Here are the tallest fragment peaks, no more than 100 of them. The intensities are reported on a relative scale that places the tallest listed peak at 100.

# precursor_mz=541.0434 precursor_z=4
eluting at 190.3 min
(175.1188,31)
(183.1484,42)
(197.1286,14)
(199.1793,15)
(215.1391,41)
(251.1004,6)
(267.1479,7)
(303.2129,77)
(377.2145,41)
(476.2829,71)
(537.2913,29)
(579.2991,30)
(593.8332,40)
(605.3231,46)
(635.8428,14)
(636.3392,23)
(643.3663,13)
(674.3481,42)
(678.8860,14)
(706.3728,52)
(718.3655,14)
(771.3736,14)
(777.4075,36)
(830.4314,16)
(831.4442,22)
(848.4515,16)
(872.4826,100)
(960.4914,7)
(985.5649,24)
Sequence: KLTEAMMAVLLELHYDKR
ID confidence: confident
Modifications: none | Theoretical neutral mass: 2160.1435 Da | Precursor error: +0.5 ppm | Share of listed intensity explained: 32% | Species: Pseudomonas putida | Precursor neutral mass: 2160.144 Da | Residues the ladder does not order: K1-M6, H14-D16
Annotation: y2 303.2129, b6 674.3481, y9^2 593.8332, y1 175.1188, y8^2 537.2913, y6 831.4442, y5 718.3655, y11^2 678.8860, y10^2 643.3663, y7 960.4914

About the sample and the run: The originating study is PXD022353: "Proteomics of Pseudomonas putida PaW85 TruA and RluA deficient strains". Taxon: Pseudomonas putida KT2440. Experimental condition: strain: PaW85 (KT2440 isogenic); material: whole cells; genotype: rluA deletion; medium: M9 glucose + casamino acids; time: mid-log phase. Proteolysis was carried out with trypsin. The data come from LTQ Orbitrap XL.